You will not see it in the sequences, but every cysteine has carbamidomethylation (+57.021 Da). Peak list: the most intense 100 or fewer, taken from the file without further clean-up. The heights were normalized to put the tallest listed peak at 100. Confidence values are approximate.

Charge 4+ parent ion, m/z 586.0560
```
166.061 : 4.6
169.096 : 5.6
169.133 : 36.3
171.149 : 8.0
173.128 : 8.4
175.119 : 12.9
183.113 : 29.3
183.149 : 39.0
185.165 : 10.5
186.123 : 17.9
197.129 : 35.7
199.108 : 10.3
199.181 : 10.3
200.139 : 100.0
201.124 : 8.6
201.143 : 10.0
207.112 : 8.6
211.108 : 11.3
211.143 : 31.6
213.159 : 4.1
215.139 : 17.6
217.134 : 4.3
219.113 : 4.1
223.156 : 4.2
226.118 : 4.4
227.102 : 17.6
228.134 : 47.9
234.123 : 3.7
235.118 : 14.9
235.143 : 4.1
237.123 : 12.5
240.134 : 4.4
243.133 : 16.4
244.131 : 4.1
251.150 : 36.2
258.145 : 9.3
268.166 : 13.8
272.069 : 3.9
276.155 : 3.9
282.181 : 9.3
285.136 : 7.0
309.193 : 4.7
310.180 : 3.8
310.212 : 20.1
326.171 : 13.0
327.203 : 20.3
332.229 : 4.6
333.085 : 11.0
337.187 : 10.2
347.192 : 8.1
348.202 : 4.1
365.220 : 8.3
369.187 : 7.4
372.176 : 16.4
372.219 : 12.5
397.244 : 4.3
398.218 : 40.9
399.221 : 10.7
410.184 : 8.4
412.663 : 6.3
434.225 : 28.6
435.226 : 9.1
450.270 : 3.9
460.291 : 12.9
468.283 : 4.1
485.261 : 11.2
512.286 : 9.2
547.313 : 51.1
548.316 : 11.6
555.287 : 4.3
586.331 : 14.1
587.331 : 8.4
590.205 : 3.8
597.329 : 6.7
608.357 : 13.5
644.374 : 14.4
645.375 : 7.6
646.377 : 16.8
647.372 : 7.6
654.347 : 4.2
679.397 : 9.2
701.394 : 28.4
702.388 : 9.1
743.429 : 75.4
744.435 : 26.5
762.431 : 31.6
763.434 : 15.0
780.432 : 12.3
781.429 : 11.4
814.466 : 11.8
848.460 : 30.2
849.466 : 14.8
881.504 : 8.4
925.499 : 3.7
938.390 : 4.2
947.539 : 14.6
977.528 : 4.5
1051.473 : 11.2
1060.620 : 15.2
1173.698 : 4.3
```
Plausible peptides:
1. NLVQCGDFPHLLVFGPSGAGKK - secure, 99%
Molecular formula: C106H165N29O29S | Mass error: -4.3 ppm | Explained intensity: 32% | Bond coverage: 11 of 21 | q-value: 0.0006 | Organism: Xenopus laevis | Precursor neutral mass: 2340.195 Da | Stretches of unproven order: N1-L2, Q4-H10, G18-A19, G20-K22
Marked peaks: [(183.113, "y6 3+"), (200.139, "a2"), (201.143, "a2 M+1"), (211.108, "b2-NH3"), (228.134, "b2"), (309.193, "b3-H2O"), (310.180, "b3-NH3"), (327.203, "b3"), (332.229, "y3"), (333.085, "int(CGD)"), (348.202, "int(PHL)"), (460.291, "y5"), (547.313, "y6"), (548.316, "y6 M+1"), (644.374, "y7"), (645.375, "y7 M+1"), (647.372, "y13-NH3 2+"), (701.394, "y8"), (848.460, "y9"), (849.466, "y9 M+1"), (947.539, "y10"), (1060.620, "y11"), (1173.698, "y12")]

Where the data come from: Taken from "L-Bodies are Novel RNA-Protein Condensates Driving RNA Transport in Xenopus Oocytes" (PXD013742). Origin (species): Xenopus laevis. Formaldehyde cross-linked oocyte lysate, Sephacryl S400 size-exclusion, immunoprecipitation of void fractions, tryptic digestion, C18 Sep-Pak desalting; 90 min reversed-phase C18 gradient on Agilent 1200 HPLC with Q Exactive Plus. Conditions of this sample: material: oocyte lysate, cross-linked, size-exclusion void-volume fractions; time: stage II oocyte. Proteolysis: trypsin.